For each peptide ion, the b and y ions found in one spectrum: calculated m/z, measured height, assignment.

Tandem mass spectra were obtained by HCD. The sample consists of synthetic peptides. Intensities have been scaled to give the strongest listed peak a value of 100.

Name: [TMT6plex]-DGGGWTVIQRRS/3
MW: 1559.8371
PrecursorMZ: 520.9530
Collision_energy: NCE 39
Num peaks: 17
262.151 13 y2
273.659 2 y4++
330.201 4 y5++
345.197 20 b1
379.735 4 y6++
402.219 7 b2
430.259 7 y7++
459.240 18 b3
516.262 100 b4
523.299 2 y8++
546.311 2 y4
580.320 4 y10++
608.831 62 y11++
650.354 7 b10++
702.341 53 b5
803.389 24 b6
902.457 7 b7

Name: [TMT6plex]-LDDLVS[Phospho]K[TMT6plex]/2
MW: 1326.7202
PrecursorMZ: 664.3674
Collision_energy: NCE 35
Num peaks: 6
343.254 73 b1
376.276 95 y1
458.281 48 b2
573.308 100 b3
686.392 18 b4
785.461 23 b5

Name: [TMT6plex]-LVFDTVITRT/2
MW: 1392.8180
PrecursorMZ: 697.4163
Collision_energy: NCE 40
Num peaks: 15
120.066 1 y1
276.167 14 y2
343.254 100 b1
377.214 10 y3
442.323 47 b2
490.298 6 y4
589.367 39 y5
637.887 4 b9++
690.414 53 y6
704.418 56 b4
805.466 44 b5
904.534 20 b6
952.510 10 y8
1017.618 4 b7
1051.578 11 y9

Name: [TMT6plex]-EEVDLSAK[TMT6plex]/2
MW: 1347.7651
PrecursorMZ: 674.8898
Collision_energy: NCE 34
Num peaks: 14
359.213 31 b1
376.276 41 y1
447.313 19 y2
488.255 44 b2
534.345 33 y3
587.324 20 b3
647.429 74 y4
702.351 100 b4
762.456 25 y5
815.435 19 b5
861.524 18 y6
902.467 15 b6
973.504 10 b7
990.567 15 y7

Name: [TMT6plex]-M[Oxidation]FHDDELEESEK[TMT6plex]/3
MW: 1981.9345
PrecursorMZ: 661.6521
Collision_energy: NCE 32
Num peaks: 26
296.679 1 y3++
331.170 5 b3++
376.276 22 y1
377.206 1 b1
388.684 10 b4++
446.197 36 b5++
505.318 19 y2
510.718 100 b6++
524.274 3 b2
567.260 28 b7++
592.350 47 y3
631.782 25 b8++
661.333 20 b3
696.303 10 b9++
721.393 43 y4
739.819 2 b10++
776.360 2 b4
850.436 37 y5
891.387 3 b5
963.520 10 y6
1020.429 7 b6
1092.562 2 y7
1133.513 3 b7
1207.589 2 y8
1262.556 1 b8
1322.616 1 y9

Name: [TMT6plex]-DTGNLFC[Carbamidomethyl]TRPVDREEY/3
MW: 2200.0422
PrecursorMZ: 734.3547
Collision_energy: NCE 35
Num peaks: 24
182.081 27 y1
345.197 36 b1
446.245 10 b2
454.211 4 y7++
503.266 16 b3
532.262 1 y8++
582.786 7 y9++
596.267 56 y4
617.309 100 b4
647.824 22 b9++
662.801 1 y10++
696.351 1 b10++
711.294 7 y5
730.393 60 b5
736.335 3 y11++
745.885 5 b11++
792.877 1 y12++
803.398 47 b12++
810.363 4 y6
877.462 19 b6
907.416 52 y7
928.933 25 y15++
1037.492 3 b7
1138.540 3 b8

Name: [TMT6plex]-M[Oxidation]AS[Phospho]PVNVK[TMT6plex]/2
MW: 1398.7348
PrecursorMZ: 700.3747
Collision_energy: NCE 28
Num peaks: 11
376.276 22 y1
377.206 13 b1
448.243 6 b2
475.344 9 y2
589.387 16 y3
615.241 5 b3
785.508 100 y5
811.362 3 b5
925.405 2 b6
952.507 2 y6
1023.544 3 y7

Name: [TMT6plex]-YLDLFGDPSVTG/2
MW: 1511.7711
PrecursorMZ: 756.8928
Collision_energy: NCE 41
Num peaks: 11
177.087 12 y2
276.155 1 y3
393.234 19 b1
460.240 2 y5
506.318 13 b2
621.345 100 b3
734.429 61 b4
881.497 17 b5
938.518 12 b6
1053.545 61 b7
1237.630 1 b9

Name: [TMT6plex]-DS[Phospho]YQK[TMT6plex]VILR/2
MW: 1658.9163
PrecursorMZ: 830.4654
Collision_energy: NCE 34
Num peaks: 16
175.119 95 y1
288.203 18 y2
345.197 100 b1
401.287 21 y3
500.355 18 y4
512.195 10 b2
574.871 31 y7++
630.326 8 b6++
658.370 38 y8++
686.868 7 b7++
743.410 6 b8++
857.613 11 y5
985.672 12 y6
1148.735 40 y7
1160.575 6 b5
1315.734 13 y8

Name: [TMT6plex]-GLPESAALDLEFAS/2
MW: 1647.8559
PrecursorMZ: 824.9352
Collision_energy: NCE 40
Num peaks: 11
177.087 5 y2
287.192 19 b1
400.276 89 b2
497.328 7 b3
626.371 62 b4
713.403 50 b5
784.440 81 b6
855.477 100 b7
968.561 10 b8
1083.588 67 b9
1196.672 4 b10

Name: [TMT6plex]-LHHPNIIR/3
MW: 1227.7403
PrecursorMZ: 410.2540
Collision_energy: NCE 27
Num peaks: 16
175.119 13 y1
240.660 2 b2++
288.203 5 y2
306.695 81 y5++
309.190 24 b3++
343.254 14 b1
375.224 18 y6++
401.287 12 y3
414.738 5 b5++
471.280 2 b6++
480.313 100 b2
515.330 24 y4
527.822 3 b7++
612.383 97 y5
617.372 28 b3
749.442 2 y6

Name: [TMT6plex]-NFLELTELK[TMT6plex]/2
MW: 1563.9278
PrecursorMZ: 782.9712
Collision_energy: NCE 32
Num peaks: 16
344.213 69 b1
376.276 74 y1
489.360 69 y2
491.282 69 b2
604.366 68 b3
618.402 38 y3
719.450 77 y4
733.408 100 b4
832.534 71 y5
846.492 61 b5
947.540 32 b6
961.577 68 y6
1074.661 49 y7
1076.583 55 b7
1189.667 35 b8
1221.729 42 y8

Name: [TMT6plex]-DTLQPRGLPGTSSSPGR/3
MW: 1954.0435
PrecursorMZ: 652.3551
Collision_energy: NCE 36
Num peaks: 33
175.119 52 y1
232.140 3 y2
329.193 17 y3
345.197 29 b1
416.225 8 y4
423.209 23 y9++
446.245 17 b2
470.774 26 b6++
499.285 7 b7++
503.257 8 y5
555.827 18 b8++
559.329 32 b3
590.289 10 y6
604.353 2 b9++
632.864 13 b10++
634.839 18 y13++
683.388 11 b11++
687.387 77 b4
691.337 9 y7
698.868 7 y14++
726.904 18 b12++
748.358 21 y8
755.410 15 y15++
770.420 33 b13++
784.440 8 b5
805.934 84 y16++
813.936 59 b14++
845.411 100 y9
862.462 3 b15++
890.973 29 b16++
958.495 8 y10
1015.517 32 y11
1110.647 2 b8

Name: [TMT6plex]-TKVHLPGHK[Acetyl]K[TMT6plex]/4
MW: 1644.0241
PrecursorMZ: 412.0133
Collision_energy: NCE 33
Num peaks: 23
273.694 13 y2++
342.224 28 y3++
348.224 27 b4++
363.224 21 y7+++
367.224 4 b8+++
370.734 12 y4++
376.276 71 y1
396.247 8 y8+++
404.766 25 b5++
419.261 100 y5++
423.926 2 b9+++
459.313 47 b2
475.803 38 y6++
481.803 18 b7++
544.332 13 y7++
546.381 38 y2
550.332 6 b8++
558.381 28 b3
593.867 4 y8++
695.440 5 b4
740.462 2 y4
808.524 6 b5
837.514 15 y5